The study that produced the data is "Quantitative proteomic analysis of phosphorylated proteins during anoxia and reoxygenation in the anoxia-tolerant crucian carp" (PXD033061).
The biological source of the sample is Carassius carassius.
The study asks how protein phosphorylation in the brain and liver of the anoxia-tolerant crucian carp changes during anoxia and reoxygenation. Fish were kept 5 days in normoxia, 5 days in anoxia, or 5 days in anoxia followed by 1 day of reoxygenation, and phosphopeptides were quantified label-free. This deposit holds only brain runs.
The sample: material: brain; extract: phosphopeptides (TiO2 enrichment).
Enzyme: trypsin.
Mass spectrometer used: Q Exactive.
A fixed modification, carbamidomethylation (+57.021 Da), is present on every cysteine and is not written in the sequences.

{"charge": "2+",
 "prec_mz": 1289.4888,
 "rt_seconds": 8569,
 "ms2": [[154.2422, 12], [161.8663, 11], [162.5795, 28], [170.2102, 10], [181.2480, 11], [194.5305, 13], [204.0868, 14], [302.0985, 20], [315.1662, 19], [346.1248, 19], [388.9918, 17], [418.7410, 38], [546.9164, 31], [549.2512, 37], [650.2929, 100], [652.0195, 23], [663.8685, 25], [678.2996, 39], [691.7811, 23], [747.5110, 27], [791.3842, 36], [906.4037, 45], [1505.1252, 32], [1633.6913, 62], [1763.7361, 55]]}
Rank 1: TEDGEWEWS[Phospho]DDELDLESEEGK - 0.90
PTMs: phosphorylation on S9; Chemical formula: C105H149N24O50P; Monoisotopic mass: 2576.9592 Da; Error: +1.5 ppm; Cleavages seen: 5 of 20; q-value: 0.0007; From protein: non-specific serine/threonine protein kinase (oxsr1a, A0A6P6R4X4); Observed mass: 2576.963 Da
Matched peaks: 1633.6913 y14-H3PO4; 906.4037 y8; 678.2996 y6; 549.2512 y5; 791.3842 y7; 302.0985 int(EDG); 315.1662 y3-H2O; 346.1248 b3